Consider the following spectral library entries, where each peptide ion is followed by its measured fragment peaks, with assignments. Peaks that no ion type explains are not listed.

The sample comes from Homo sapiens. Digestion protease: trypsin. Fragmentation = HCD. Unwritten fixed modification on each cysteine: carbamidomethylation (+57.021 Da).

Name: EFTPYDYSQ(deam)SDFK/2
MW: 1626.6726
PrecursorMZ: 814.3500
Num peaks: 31
120.081 27 immonium F
129.102 16 y1-H2O
130.087 6 y1-NH3
136.076 6 immonium Y
147.113 16 y1
181.098 5 internal TP-H2O
199.108 7 internal TP
233.128 29 internal PY-CO
249.124 56 a2
259.109 28 b2-H2O
261.124 16 internal PY
276.172 5 y2-H2O
277.119 37 b2
294.182 83 y2
360.156 66 b3-H2O
376.150 50 internal PYD
378.167 18 b3
409.209 4 y3
477.199 3 internal TPYD
496.239 20 y4
607.272 4 y5-H2O
625.279 12 y5
625.769 23 y10^2
676.293 5 y11^2
676.791 6 y11^2 13C
712.321 36 y6
875.384 38 y7
990.412 54 y8
1153.476 26 y9
1250.527 100 y10
1351.561 13 y11
Assignment confidence: 90%